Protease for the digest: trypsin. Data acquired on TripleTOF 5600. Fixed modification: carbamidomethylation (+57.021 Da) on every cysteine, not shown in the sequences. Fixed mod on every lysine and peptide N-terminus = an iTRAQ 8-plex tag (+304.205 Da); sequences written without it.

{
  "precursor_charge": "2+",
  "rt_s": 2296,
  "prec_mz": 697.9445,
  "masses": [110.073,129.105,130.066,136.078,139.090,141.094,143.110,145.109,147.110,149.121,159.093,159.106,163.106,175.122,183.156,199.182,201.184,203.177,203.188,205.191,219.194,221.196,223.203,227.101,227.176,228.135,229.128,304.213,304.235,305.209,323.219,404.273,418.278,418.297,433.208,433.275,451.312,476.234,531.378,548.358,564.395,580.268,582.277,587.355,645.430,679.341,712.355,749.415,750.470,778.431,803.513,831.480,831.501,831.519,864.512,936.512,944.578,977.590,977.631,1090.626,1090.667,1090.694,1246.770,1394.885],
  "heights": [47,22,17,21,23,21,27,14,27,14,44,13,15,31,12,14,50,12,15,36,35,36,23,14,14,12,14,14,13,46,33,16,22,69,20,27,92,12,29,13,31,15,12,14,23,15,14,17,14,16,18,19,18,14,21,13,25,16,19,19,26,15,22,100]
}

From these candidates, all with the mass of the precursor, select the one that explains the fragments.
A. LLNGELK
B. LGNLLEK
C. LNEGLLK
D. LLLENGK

A, i.e. LLNGELK. The b and y ions that match come to 10 for A, 4 for B, 6 for C and 6 for D.

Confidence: 0.95
Peak identities: prec 1394.885; y1 451.312; b1 418.297; y2 564.395; b2 531.378; b6 944.578; b3 645.430; y5 864.512; b5 831.480; y6 977.590; y4 750.470